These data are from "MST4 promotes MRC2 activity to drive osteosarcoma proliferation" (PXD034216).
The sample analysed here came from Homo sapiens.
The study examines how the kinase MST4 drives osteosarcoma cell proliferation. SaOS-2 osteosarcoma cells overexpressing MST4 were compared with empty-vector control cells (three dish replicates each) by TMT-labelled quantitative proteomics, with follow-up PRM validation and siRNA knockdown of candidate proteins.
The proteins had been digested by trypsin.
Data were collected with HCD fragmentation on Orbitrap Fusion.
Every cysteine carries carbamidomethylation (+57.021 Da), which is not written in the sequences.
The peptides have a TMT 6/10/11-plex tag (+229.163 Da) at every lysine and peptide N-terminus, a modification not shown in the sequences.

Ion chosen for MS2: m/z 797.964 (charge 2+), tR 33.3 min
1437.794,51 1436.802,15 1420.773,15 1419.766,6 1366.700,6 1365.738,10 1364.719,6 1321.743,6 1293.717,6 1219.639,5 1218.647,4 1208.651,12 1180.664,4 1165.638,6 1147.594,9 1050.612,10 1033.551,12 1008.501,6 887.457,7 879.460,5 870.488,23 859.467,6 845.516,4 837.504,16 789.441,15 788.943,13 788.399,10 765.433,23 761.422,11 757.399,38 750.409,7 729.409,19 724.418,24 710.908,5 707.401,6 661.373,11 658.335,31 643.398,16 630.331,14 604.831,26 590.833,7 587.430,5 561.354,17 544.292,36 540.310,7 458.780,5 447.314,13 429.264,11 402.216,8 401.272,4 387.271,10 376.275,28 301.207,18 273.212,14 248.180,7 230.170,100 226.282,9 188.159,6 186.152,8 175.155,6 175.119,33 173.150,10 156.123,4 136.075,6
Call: KEEAYELVR
Assignment confidence: almost certain
Modifications: only the fixed ones | Chemical formula: C66[13C]8H121N15[15N]2O21 | Calculated mass: 1593.9132 Da | Backbone bonds with an ion: 8 of 8 | Protein's organism: Homo sapiens | Residues the ladder does not order: none
Fragment matches: whole tag (230.170); y1 (175.119); b6^2 (604.831); precursor-17^2 (789.441); b6 (1208.651); b7^2 (661.373); y3 (387.271); y6 (750.409); b5^2 (540.310); y8 (1008.501); b7 (1321.743); immonium Y (136.075); y7 (879.460); b4^2 (458.780); b8^2 (710.908); b1 (587.430); a6 (1180.664); b3 (845.516)